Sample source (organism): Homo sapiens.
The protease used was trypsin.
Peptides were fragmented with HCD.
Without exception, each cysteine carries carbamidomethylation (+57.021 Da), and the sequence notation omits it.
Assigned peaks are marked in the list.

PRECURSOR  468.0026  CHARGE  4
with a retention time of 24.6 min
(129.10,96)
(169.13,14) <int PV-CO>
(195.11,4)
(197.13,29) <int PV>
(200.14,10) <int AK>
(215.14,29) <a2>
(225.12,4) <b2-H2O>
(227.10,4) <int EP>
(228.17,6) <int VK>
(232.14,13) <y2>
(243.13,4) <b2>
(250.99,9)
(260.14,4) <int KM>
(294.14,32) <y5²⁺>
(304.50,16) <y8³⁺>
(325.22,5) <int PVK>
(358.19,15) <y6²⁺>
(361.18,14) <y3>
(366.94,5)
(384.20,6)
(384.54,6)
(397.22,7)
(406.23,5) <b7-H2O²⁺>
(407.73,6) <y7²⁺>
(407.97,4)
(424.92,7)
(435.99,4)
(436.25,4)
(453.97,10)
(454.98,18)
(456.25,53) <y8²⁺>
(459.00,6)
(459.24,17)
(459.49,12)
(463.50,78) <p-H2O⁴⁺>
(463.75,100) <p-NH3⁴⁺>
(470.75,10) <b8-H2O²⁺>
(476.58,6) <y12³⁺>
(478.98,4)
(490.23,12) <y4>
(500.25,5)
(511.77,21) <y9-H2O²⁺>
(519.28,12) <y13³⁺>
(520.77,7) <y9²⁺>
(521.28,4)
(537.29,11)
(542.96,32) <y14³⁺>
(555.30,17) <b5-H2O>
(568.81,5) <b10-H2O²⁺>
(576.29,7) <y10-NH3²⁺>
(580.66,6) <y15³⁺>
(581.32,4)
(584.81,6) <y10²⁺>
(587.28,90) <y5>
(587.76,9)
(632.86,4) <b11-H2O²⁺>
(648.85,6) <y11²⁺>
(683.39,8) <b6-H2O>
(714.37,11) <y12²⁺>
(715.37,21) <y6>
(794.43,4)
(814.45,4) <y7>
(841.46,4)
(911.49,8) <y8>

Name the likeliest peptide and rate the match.
ELAKMKQEPVKPEEGR
Confidence in the match: firm

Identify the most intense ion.
The m/z 463.75 peak is p-NH3⁴⁺, meaning the whole peptide after loss of ammonia.

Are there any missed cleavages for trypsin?
Missed cleavages: 2; C-terminal to K4 and K6.